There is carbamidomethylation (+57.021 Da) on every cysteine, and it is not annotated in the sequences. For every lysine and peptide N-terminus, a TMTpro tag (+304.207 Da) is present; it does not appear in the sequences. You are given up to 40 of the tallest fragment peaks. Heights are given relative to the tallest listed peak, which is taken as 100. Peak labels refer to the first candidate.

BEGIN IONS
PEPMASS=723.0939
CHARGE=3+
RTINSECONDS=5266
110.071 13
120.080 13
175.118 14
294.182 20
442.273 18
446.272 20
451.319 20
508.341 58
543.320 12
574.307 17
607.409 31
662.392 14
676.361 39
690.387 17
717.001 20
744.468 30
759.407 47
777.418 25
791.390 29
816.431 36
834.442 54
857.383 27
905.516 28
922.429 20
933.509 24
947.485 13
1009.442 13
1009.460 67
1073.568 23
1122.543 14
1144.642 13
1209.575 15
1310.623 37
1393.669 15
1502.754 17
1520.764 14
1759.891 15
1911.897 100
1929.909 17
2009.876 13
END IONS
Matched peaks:
451.319 y1
607.409 y2
744.468 y3
446.272 y4^2+
110.071 imm H
120.080 imm F
Call: SICLLGSLQFHRK - 70%
Measured neutral mass: 2166.260 Da

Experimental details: The material is from Mus musculus. The sample: material: chondrocytes; extract: phosphopeptide enriched (Fe-NTA); fraction: 08. The sample was digested using trypsin. Source instrument: Orbitrap Fusion Lumos.